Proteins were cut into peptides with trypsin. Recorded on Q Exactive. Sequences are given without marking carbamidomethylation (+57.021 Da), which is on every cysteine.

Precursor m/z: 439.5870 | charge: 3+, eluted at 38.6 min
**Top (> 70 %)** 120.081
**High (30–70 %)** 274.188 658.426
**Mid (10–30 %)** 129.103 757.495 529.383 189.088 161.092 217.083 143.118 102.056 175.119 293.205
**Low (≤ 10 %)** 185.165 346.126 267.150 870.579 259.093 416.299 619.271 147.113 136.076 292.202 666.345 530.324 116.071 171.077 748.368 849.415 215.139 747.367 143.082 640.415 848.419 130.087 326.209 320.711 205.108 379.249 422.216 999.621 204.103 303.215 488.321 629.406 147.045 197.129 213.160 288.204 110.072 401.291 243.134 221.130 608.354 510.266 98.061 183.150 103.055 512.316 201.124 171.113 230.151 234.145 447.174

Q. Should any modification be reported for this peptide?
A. Nope.

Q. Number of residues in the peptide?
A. Residues: 11.

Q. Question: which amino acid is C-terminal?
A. Lysine (K).

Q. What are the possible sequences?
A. TSEELVEIIRK
Conf.: 0.99

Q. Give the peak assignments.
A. [(658.426, "y5"), (129.103, "y1-H2O"), (757.495, "y6"), (529.383, "y4"), (189.088, "b2"), (161.092, "a2"), (102.056, "Imm-E"), (346.126, "int SEE"), (870.579, "y7"), (416.299, "y3"), (147.113, "y1"), (171.077, "b2-H2O"), (640.415, "y5-H2O"), (130.087, "y1-NH3"), (320.711, "y5-H2O 2+"), (379.249, "y6 2+"), (999.621, "y8"), (303.215, "y2"), (608.354, "y10 2+"), (447.174, "b4")]